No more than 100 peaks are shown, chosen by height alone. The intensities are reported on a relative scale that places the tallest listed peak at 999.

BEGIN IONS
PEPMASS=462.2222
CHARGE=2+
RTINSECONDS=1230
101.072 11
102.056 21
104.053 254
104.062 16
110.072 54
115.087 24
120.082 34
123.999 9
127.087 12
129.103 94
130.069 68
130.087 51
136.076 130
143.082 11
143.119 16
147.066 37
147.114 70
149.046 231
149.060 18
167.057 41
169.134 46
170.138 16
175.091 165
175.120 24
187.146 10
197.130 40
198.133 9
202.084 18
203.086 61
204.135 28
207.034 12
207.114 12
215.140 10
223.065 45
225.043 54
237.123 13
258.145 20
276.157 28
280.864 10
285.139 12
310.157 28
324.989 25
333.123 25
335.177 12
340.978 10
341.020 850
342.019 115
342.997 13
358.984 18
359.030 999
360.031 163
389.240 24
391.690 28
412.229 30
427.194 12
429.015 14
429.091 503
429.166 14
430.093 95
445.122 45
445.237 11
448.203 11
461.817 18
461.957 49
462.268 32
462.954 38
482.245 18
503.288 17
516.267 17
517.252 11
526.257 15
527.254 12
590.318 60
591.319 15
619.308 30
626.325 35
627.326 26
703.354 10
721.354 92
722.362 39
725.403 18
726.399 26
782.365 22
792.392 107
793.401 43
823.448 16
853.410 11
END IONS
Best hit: MAMSNLEK - 99%
Modified residues: none; Chemical formula: C37H66N10O13S2; Theoretical neutral mass: 922.4252 Da; Mass error: +5.0 ppm; Bond coverage: 7 of 7; Protein match: Peroxisomal acyl-coenzyme A thioester hydrolase 1 (TES1, P41903); Location: 6-13; Taxon: Saccharomyces cerevisiae; Order not fixed by the main ion series: none
Peak identities:
- 102.056: Imm-E
- 104.053: Imm-M
- 129.103: y1-H2O
- 130.087: y1-NH3
- 147.114: y1
- 175.091: a2
- 203.086: b2
- 258.145: y2-H2O
- 276.157: y2
- 389.240: y3
- 503.288: y4
- 590.318: y5
- 591.319: y5 13C
- 703.354: y6-H2O
- 721.354: y6
- 722.362: y6 13C
- 792.392: y7
- 793.401: y7 13C

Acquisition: The biological material was derived from Saccharomyces cerevisiae. Proteins were cut into peptides with trypsin. Fragmentation was carried out by HCD.